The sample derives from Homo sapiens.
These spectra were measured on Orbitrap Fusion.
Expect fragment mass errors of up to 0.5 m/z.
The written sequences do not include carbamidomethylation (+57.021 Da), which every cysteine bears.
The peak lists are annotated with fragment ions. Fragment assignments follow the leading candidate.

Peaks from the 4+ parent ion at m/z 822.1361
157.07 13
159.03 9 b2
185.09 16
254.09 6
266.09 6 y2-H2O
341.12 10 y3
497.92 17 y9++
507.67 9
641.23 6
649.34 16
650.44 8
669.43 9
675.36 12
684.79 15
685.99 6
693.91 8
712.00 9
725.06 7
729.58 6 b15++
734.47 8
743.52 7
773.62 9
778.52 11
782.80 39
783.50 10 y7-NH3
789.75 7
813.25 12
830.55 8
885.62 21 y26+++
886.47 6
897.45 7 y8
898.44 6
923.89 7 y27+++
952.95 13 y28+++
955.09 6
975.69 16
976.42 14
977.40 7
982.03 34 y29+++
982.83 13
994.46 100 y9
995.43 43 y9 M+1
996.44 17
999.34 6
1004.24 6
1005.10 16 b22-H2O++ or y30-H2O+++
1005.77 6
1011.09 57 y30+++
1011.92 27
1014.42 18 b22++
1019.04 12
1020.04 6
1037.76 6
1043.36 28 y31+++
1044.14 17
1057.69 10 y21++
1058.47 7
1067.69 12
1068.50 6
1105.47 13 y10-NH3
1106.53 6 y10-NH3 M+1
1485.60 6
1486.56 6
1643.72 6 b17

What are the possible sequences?
SAPSSSDSATR[+10.0083]DPSTSVPASGAHQPPQTTEGEK[+8.0142], probability 99%

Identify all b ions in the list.
b2, b15, b17 and b22.

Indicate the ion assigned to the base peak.
The ion at m/z 994.46 is y9, corresponding to the last 9 residues (PPQTTEGEK), charge 1+.

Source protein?
Serine/threonine-protein phosphatase 6 regulatory subunit 1 (PPP6R1, Q9UPN7), residues 813 to 845.